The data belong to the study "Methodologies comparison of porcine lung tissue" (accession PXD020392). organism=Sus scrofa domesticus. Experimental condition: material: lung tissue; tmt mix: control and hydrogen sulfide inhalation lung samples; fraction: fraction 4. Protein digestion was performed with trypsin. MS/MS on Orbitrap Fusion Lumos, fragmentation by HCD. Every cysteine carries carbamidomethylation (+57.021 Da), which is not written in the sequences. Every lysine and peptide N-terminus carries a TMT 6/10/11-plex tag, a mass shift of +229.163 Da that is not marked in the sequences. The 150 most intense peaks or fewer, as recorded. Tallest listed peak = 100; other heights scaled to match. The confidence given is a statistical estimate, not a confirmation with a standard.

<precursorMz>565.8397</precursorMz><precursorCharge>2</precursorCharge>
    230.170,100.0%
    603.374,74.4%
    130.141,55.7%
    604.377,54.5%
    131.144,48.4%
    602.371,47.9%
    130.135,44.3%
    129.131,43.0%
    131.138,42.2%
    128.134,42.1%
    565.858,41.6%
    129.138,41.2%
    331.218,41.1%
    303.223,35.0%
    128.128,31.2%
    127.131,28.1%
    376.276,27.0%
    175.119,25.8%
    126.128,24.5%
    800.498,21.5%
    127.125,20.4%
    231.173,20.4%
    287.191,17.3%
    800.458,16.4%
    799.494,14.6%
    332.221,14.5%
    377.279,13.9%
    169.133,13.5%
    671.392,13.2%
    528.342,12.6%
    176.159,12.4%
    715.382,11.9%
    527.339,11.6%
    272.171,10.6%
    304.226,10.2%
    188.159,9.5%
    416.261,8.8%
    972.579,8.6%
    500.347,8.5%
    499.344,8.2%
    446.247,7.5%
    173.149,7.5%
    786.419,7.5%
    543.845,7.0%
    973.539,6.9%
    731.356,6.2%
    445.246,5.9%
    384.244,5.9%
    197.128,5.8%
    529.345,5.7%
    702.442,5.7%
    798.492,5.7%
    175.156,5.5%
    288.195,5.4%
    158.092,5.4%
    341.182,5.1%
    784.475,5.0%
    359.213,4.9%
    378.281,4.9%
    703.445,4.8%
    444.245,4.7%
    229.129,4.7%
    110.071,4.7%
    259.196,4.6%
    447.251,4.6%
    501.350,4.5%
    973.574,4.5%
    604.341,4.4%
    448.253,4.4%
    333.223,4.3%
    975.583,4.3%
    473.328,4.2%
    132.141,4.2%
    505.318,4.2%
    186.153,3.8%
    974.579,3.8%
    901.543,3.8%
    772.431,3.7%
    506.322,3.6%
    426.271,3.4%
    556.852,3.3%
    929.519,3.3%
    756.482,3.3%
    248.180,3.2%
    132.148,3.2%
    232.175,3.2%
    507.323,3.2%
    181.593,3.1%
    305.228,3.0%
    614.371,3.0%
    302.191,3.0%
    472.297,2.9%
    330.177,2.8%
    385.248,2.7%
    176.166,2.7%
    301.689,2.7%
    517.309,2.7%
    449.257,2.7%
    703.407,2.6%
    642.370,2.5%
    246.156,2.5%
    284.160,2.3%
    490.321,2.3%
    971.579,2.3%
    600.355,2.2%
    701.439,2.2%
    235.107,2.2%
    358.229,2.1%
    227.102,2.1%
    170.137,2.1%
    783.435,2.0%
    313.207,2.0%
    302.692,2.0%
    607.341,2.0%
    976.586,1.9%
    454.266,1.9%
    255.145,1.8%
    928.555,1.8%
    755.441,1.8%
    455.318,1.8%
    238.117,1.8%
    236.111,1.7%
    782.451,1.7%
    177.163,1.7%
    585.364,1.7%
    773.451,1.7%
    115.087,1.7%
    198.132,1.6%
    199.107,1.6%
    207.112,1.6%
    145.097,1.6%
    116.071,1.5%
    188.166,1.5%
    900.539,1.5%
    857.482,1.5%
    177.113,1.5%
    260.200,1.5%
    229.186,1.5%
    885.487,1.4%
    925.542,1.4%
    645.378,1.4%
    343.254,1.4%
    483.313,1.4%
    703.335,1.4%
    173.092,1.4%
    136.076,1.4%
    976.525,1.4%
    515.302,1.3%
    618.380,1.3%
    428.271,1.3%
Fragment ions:
m/z 126.128: reporter
m/z 127.125: reporter
m/z 127.131: reporter
m/z 128.128: reporter
m/z 128.134: reporter
m/z 129.131: reporter
m/z 129.138: reporter
m/z 130.135: reporter
m/z 130.141: reporter
m/z 131.138: reporter
m/z 131.144: reporter
m/z 132.141: reporter 13C
m/z 132.148: reporter 13C
m/z 158.092: y1-NH3
m/z 175.119: y1
m/z 229.129: y2-NH3
m/z 230.170: tag ion
m/z 231.173: tag ion 13C
m/z 232.175: tag ion 13C2
m/z 246.156: y2
m/z 284.160: internal-PVS
m/z 303.223: a1
m/z 304.226: a1 13C
m/z 305.228: a1 13C2
m/z 330.177: y3-NH3
m/z 331.218: b1
m/z 332.221: b1 13C
m/z 333.223: b1 13C2
m/z 341.182: internal-PVSG
m/z 428.271: b2
m/z 454.266: internal-PVSGI
m/z 499.344: a3
m/z 517.309: y5
m/z 527.339: b3
m/z 604.341: y6
m/z 614.371: b4
m/z 671.392: b5
m/z 703.407: y7
m/z 756.482: a6
m/z 782.451: y8-H2O
m/z 783.435: y8-NH3
m/z 784.475: b6
m/z 800.458: y8
Best match: TPVSGITAR 0.99
Modifications: only the fixed ones
Mass error: -0.9 ppm
Bonds covered: 8 of 8
Observed mass: 1129.665 Da
Order taken from the database: none